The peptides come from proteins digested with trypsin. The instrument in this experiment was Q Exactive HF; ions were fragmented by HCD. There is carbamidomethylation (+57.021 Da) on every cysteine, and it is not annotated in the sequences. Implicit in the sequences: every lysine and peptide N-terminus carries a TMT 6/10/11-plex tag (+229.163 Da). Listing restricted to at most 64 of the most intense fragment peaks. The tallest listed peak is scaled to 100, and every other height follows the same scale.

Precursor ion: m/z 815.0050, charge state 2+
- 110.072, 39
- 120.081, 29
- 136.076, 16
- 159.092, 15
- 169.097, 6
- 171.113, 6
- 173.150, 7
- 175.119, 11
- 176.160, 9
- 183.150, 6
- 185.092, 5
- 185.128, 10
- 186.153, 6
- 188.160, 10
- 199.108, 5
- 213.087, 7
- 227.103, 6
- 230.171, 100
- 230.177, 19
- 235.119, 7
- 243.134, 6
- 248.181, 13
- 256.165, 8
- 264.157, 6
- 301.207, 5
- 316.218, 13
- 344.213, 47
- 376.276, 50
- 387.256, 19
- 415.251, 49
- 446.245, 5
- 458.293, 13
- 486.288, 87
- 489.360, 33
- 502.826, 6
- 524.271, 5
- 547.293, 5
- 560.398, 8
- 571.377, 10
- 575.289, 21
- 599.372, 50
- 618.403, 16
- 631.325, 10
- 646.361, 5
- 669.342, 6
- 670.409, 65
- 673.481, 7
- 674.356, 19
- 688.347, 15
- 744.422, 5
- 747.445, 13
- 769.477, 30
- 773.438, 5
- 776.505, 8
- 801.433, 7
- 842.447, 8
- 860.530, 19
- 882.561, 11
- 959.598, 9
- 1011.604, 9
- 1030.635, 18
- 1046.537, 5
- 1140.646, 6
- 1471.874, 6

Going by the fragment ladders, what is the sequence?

Precursor neutral mass is 1627.995 Da (m/z 815.0050, charge state 2+).

Take water plus a proton (19.018) as the start and read the y series from the C-terminus:
y1 376.276: +357.258 = K(+229.16)
y2 489.360: +113.084 = L/I
y3 618.403: +129.043 = E
y4 747.445: +129.042 = E
y5 860.530: +113.085 = L/I
y6 959.598: +99.068 = V
y7 1030.635: +71.037 = A
The gap from the last y ion to the whole peptide (MH+) is 598.37, which corresponds to a gap of unknown composition

The b series is read from the N-terminus and starts from a proton (1.007):
b1 344.213: +343.206 = N with the terminal +229.16
b2 415.251: +71.038 = A
b3 486.288: +71.037 = A
b4 599.372: +113.084 = L/I
b5 670.409: +71.037 = A
b6 769.477: +99.068 = V
b7 882.561: +113.084 = L/I
b8 1011.604: +129.043 = E
b9 1140.646: +129.042 = E
The whole peptide (MH+ - H2O) lies 470.35 above the last b ion, matching a gap that fits K(+229.16) + L/I (order open)

Match: NAAIAVLEELK, calculated mass 1627.991 Da. The masses do not tell L from I, so that choice is not read from the ladders.

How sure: confident, 99%
Fragment matches:
mz,ion
171.113,internal-AV
185.128,internal-AI
230.171,cleaved tag
243.134,internal-LE
256.165,internal-AAI
316.218,a1
344.213,b1
376.276,y1
387.256,a2
415.251,b2
458.293,a3
486.288,b3
489.360,y2
571.377,a4
599.372,b4
618.403,y3
670.409,b5
747.445,y4
769.477,b6
860.530,y5
882.561,b7
959.598,y6
1011.604,b8
1030.635,y7
1140.646,b9